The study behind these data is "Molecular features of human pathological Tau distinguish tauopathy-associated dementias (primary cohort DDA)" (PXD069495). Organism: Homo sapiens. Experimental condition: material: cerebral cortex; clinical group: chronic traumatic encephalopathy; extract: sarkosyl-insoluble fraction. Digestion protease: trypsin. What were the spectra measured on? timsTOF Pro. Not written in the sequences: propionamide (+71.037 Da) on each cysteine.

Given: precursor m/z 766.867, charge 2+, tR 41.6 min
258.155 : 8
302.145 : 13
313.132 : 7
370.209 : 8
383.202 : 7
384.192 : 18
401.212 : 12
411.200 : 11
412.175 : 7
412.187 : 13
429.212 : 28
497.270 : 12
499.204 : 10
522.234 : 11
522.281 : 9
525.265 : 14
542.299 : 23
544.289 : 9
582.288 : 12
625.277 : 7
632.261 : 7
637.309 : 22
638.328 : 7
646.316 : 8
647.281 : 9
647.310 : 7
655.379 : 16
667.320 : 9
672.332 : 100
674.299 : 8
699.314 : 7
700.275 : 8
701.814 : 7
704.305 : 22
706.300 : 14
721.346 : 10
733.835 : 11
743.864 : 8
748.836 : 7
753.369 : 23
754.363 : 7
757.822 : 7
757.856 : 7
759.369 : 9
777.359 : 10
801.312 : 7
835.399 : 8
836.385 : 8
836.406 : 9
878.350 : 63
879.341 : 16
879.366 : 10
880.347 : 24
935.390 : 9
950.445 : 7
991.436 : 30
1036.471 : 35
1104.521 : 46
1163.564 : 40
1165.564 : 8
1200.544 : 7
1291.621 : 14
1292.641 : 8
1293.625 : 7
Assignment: SGANVLICGPN(deam)GCGK - moderate, 80%; alternatively other - very low, 20%
Measured neutral mass: 1531.719 Da
Matched peaks:
401.21	a5
411.20	b5-H2O
412.19	b5-NH3
429.21	b5
525.27	b6-NH3
542.30	b6
647.28	y6
655.38	b7
704.31	y7
757.86	precursor-H2O^2
878.35	y8
991.44	y9
1104.52	y10